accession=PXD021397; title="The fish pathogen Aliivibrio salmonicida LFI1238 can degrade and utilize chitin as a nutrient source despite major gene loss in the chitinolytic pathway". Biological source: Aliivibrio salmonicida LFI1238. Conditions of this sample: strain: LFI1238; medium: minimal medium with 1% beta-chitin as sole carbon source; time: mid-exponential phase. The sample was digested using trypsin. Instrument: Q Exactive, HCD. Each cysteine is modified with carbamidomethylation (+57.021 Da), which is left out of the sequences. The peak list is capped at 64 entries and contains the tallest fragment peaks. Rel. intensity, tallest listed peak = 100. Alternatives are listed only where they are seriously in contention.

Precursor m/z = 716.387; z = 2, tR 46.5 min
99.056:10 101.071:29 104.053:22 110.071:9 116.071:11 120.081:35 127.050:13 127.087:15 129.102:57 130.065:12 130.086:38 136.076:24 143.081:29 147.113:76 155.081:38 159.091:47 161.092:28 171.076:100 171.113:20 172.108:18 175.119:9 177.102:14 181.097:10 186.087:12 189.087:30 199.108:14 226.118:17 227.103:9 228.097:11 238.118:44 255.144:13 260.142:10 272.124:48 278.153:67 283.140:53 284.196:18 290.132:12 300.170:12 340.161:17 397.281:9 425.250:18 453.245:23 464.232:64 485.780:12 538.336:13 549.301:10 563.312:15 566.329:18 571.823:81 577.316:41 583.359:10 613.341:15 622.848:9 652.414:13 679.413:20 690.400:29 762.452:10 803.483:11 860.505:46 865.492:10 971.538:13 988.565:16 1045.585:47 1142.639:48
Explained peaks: {"147.113": "y1 +K", "278.153": "y2 +M", "464.232": "y3 +W", "577.316": "y4 +L", "690.400": "y5 +L", "803.483": "y6 +L", "860.505": "y7 +G", "988.565": "y8 +Q", "1045.585": "y9 +G", "1142.639": "y10 +P", "571.823": "y10++", "189.087": "b2 +TS", "290.132": "b3 +T", "129.102": "y1-H2O", "130.086": "y1-NH3", "260.142": "y2-H2O", "971.538": "y8-NH3", "563.312": "y10-NH3++", "613.341": "y11-H2O++", "171.076": "b2-H2O", "272.124": "b3-H2O", "161.092": "a2", "127.087": "PG-CO internal", "155.081": "PG internal", "171.113": "GL internal", "181.097": "TP-H2O internal", "186.087": "GQ internal", "199.108": "TP internal", "283.140": "PGQ internal", "284.196": "GLL internal", "300.170": "LW internal", "340.161": "PGQG internal", "397.281": "GLLL internal", "453.245": "PGQGL internal", "566.329": "PGQGLL internal", "101.071": "immonium Q", "104.053": "immonium M", "159.091": "immonium W"}
Peptide: TSTPGQGLLLWMK
Conf.: 99%
Alternatives: none close
Modified residues: none | Formula: C65H106N16O18S | Calculated mass: 1430.7592 Da | Explained intensity: 75% | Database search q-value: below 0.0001 | Protein's organism: Aliivibrio salmonicida | Observed mass: 1430.759 Da | Order taken from the database: T1-S2